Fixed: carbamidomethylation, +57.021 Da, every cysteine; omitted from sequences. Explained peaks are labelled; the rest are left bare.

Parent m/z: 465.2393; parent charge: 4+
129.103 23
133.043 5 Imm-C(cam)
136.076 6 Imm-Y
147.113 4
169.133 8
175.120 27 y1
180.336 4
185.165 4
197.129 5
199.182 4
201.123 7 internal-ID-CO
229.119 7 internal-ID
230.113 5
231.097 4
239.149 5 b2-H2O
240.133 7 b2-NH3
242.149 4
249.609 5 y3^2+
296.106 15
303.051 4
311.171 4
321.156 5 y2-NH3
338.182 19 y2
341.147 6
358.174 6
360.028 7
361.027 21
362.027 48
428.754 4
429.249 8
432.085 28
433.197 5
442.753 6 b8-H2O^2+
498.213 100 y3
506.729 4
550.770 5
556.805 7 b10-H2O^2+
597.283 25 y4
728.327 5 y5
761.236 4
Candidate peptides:
#1 QKFGKDVVIDMVCYR	strong
Mods: only the fixed ones; Source protein: 2-oxoglutarate dehydrogenase E1 component (sucA, A0A0H3C4B5); Measured neutral mass: 1856.928 Da

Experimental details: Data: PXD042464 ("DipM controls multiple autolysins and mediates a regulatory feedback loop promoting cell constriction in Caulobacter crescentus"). The material is from Caulobacter vibrioides. Formaldehyde-crosslinked cells grown in M2G with xylose were lysed (French press, Triton X-100), anti-FLAG magnetic bead pull-down, on-bead trypsin digestion, C18 cleanup, LC-MS/MS on Q Exactive Plus. The sample: strain: NA1000 derivative; material: cells; extract: anti-FLAG co-immunoprecipitation after formaldehyde crosslinking. Protease used: trypsin. The spectra come from Q Exactive Plus, and fragmentation was by HCD.